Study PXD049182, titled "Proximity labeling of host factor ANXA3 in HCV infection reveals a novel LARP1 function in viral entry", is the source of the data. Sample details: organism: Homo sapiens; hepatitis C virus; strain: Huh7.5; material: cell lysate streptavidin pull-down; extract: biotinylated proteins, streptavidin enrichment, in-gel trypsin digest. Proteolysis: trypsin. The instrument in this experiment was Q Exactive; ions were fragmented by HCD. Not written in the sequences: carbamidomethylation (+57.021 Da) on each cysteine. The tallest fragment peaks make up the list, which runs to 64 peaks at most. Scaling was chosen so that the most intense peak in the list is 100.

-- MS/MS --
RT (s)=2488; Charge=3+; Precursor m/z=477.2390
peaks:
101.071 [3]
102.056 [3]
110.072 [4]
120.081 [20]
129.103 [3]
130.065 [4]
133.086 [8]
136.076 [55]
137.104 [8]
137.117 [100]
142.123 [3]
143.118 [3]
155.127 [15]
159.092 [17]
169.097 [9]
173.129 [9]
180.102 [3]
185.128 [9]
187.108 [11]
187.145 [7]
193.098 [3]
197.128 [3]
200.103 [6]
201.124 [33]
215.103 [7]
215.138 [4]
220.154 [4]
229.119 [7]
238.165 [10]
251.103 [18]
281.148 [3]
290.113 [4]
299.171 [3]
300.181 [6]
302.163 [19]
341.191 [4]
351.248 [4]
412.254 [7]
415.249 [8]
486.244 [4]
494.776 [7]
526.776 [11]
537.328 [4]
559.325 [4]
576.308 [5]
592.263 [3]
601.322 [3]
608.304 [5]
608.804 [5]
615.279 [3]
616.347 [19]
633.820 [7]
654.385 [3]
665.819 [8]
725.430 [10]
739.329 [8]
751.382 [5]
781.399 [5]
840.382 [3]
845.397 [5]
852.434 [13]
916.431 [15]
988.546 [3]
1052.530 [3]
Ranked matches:
#1 VDYK[Label:13C(6)15N(2)]ADEWLM[Oxidation]K[Label:13C(6)15N(2)], probability 0.99
Chemical formula: C52[13C]12H96N10[15N]4O20S
Cleavages seen: 9 of 10
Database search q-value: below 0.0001
Neutral mass: 1428.695 Da
Peak labels:
155.127: y_1
302.163: y_2
415.249: y_3
601.322: y_4
845.397: y_6
916.431: y_7
1052.530: y_8
526.776: y_8²⁺
608.304: y_9²⁺
665.819: y_10²⁺
215.103: b_2
137.117: y_1-H2O
238.165: y_2-CH4SO
351.248: y_3-CH4SO
537.328: y_4-CH4SO
781.399: y_6-CH4SO
852.434: y_7-CH4SO
988.546: y_8-CH4SO
494.776: y_8-CH4SO²⁺
576.308: y_9-CH4SO²⁺
633.820: y_10-CH4SO²⁺
187.108: a_2
486.244: int DYK[Label:13C(6)15N(2)]A
102.056: immonium E
136.076: immonium Y
159.092: immonium W
608.804: y_9²⁺ M+1